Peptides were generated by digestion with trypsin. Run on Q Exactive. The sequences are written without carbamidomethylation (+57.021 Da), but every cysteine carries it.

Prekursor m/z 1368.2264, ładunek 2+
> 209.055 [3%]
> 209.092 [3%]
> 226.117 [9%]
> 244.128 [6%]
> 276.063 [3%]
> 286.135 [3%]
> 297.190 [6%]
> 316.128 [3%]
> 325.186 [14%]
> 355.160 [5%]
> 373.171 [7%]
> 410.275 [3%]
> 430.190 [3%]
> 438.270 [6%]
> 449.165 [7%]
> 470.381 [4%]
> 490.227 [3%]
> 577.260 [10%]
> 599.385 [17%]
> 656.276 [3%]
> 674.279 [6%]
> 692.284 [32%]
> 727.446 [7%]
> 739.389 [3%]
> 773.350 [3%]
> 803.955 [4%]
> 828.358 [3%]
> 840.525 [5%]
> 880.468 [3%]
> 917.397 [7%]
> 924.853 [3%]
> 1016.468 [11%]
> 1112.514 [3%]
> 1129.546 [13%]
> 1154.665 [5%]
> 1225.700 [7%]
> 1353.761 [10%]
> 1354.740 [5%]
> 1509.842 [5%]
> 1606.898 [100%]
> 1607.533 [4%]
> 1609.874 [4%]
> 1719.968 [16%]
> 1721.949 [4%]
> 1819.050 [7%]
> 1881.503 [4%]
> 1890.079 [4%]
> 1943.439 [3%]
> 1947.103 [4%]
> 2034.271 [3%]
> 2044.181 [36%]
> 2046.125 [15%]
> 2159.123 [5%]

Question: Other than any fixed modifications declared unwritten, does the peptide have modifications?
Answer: No modification to report.

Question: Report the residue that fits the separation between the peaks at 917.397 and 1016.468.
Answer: They sit 99.071 apart, and that matches valine (V) (residue mass 99.068).

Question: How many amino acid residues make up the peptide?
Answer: Residues: 25.

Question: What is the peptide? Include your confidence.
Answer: DKEGFDPGAVIPGVQAQWIQPLTIR 99%

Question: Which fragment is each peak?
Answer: 1606.90 y14 | 2044.18 y19 | 692.28 b6 | 599.39 y5 | 1719.97 y15 | 325.19 int. PGAV | 1129.55 b11 | 1016.47 b10 | 1353.76 y11 | 577.26 b5 | 226.12 b2-H2O | 1225.70 y10 | 727.45 y6 | 1819.05 y16 | 373.17 b3 | 917.40 b9 | 449.17 int. EGFD | 244.13 b2 | 438.27 int. PGAVI | 674.28 b6-H2O | 840.53 y7 | 1509.84 y13 | 355.16 b3-H2O | 1154.67 y9 | 1890.08 y17 | 1947.10 y18 | 803.96 y14++ | 1112.51 b11-NH3 | 828.36 b8-H2O | 430.19 b4

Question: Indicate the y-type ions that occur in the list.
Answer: y5, y6, y7, y9, y10, y11, y13, y14, y15, y16, y17, y18 and y19.

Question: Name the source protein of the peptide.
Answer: Plastocyanin-like domain-containing protein (NITMOv2_3660, A0A0K2GHG0), residues 185 to 209.

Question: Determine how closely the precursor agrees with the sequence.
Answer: Taking 1368.2294 as the calculated m/z, the error equals -2.2 ppm.